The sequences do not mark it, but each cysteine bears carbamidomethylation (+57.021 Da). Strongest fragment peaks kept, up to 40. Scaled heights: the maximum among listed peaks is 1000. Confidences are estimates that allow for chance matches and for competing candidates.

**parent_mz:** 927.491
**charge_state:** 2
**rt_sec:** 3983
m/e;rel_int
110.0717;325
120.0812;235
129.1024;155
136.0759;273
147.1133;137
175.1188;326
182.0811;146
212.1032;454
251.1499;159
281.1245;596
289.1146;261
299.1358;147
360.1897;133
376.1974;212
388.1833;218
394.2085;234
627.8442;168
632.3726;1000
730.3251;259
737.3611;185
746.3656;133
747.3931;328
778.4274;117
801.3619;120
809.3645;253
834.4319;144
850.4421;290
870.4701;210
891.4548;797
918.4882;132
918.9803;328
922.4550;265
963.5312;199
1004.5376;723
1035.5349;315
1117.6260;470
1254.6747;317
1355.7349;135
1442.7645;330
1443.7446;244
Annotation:
175.1188,y1 +R
632.3726,y6
834.4319,y8 +SN[+0.9840]
891.4548,y9 +G
1004.5376,y10 +L
1117.6260,y11 +L
1254.6747,y12 +H
627.8442,y12 2+
1355.7349,y13 +T
1442.7645,y14 +S
778.4274,y15 2+ +I
870.4701,y17 2+ +PS
212.1032,b2 +NP
299.1358,b3 +S
737.3611,b7
850.4421,b8 +L
963.5312,b9 +L
281.1245,b3-H2O
394.2085,b4-H2O
918.4882,p-H2O 2+
918.9803,p-NH3 2+
251.1499,int HL
110.0717,imm H
ID: NPSISTHLLGSN[+0.9840]ASSVIR
Assignment confidence: 99%
Also possible: none in contention
Calculated monoisotopic mass: 1852.9643 Da | Intensity explained: 68% | Bonds covered: 12 of 17 | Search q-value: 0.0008 | Order not fixed by the main ion series: S11-N12, A13-I17

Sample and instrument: Protein digestion was performed with trypsin. Which instrument and fragmentation? Q Exactive HF and HCD.